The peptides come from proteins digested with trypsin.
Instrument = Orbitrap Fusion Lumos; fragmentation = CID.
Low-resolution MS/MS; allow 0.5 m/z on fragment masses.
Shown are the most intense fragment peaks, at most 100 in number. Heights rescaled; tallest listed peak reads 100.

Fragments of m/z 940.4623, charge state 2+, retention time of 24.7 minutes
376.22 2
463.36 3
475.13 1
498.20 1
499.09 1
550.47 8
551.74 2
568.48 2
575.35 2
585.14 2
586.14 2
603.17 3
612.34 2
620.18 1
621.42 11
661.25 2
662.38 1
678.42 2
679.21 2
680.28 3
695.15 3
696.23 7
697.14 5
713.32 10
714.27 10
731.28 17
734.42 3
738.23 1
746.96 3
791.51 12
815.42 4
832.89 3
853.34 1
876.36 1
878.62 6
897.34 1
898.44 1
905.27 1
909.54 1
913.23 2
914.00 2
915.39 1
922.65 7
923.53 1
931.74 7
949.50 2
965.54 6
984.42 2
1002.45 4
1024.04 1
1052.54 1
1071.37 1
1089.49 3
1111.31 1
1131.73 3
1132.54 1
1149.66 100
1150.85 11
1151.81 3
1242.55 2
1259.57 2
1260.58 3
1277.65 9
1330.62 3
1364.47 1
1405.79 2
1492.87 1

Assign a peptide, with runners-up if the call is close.
TNGDSQQPSSSGLASSK[TMT6plex] (prob. 0.99)

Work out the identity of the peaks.
1149.66 is y10, 731.28 is b7, 791.51 is y6, 621.42 is y4, 1150.85 is y10 M+1, 713.32 is b7-18, 1277.65 is y11, 550.47 is y3, 878.62 is y7, 965.54 is y8, 1002.45 is b10, 746.96 is y13^2, 1330.62 is b14, 1089.49 is b11, 832.89 is y15^2, 603.17 is b6, 1131.73 is y10-18, 463.36 is y2, 734.42 is y5, 1259.57 is b13, 376.22 is y1, 915.39 is b9, 1132.54 is y10-18 M+1

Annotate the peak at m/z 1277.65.
Identity of m/z 1277.65: y11 - the last 11 residues (QPSSSGLASSK), charge 1+.

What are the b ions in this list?
b6, b7, b9, b10, b11, b13 and b14.